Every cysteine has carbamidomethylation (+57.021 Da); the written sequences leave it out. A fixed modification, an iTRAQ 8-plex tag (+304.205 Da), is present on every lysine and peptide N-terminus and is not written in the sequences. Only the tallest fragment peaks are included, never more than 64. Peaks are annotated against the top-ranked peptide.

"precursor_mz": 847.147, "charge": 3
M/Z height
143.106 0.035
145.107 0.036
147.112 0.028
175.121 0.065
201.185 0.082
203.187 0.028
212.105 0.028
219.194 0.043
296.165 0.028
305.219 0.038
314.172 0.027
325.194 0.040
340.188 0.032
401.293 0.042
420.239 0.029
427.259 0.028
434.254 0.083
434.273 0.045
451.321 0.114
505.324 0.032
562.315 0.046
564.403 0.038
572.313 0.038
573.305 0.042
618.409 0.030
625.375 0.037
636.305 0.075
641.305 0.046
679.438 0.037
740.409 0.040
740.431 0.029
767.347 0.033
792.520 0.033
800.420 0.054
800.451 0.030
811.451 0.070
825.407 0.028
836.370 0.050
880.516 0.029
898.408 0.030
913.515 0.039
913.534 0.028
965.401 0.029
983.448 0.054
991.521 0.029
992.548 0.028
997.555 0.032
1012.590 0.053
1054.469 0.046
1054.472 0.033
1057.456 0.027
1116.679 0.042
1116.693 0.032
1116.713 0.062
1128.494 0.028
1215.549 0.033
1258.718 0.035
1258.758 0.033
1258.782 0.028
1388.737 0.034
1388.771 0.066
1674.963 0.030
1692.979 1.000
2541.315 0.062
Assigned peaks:
451.321,y1
505.324,b2
564.403,y2
618.409,b3
679.438,y3
792.520,y4
991.521,b7
1116.693,y7
Match: SIISGDNPGFMPNILDIK, probability 0.90
Modifications: only the fixed ones
Molecular formula: C100[13C]14H187N27[15N]2O33S
Share of listed intensity explained: 10%
Bonds covered: 8 of 17
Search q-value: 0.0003

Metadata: This one is from Arachis hypogaea. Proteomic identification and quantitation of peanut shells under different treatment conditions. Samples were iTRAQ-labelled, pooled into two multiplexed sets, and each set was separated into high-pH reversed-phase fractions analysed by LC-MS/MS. Recorded for this sample: run type: fraction series; material: shell; extract: high-pH reversed-phase peptide fraction; itraq channels: mixed treatment conditions. Proteins were cut into peptides with trypsin. Mass spectrometer: TripleTOF 5600.